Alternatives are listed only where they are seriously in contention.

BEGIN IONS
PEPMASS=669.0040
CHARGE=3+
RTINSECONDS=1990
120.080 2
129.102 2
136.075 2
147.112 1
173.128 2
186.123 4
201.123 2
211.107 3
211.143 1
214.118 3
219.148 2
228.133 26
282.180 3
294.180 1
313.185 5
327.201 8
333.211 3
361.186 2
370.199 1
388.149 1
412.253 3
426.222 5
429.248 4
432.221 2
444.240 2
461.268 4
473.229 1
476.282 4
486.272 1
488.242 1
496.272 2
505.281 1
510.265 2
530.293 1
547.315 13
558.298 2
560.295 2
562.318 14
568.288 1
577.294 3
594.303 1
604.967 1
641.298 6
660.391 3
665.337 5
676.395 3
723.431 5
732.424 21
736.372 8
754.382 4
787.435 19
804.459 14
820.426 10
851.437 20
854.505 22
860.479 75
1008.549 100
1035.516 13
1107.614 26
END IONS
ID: NVVVIGGGDTGTDC[Carbamidomethyl]IATSLR (good)
PTMs: carbamidomethylation on C14
Elemental formula: C82H141N25O31S
Calculated monoisotopic mass: 2003.9946 Da
Precursor mass error: -2.2 ppm
Intensity explained: 8%
Bond coverage: 6 of 19
Precursor neutral mass: 2003.990 Da
Peak annotations:
476.282	y4+
547.315	y5+ +A
820.426	y7+ +C[Carbamidomethyl]I
214.118	b2+ +NV
313.185	b3+ +V
412.253	b4+ +V
530.293	y5-NH3+
186.123	a2+
Likely also present: KVTVLGAAGGIGQPLSM[Oxidation]LM[Oxidation]K, 3+, precursor 668.37. Ions: y1+ 147.112, y5+ 641.298, y6+ 754.382, y7+ 851.437, b10+ 854.505

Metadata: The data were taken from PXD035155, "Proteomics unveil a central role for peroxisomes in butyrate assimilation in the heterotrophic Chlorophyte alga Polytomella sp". Sample source (organism): Polytomella sp. SAG 198.80. The study asks which metabolic pathways let the non-photosynthetic green alga Polytomella sp. assimilate butyrate, a volatile fatty acid found in dark fermentation effluents. Cells were grown on acetate or butyrate at 1 gC/L, sampled in exponential phase and compared by label-free quantitative proteomics, with three biological replicates per carbon source. Sample conditions: strain: SAG 198.80; material: cells; medium: HBP medium with butyrate (1 gC/L); time: exponential growth phase. For digestion, trypsin was used. Acquisition instrument: Q Exactive HF.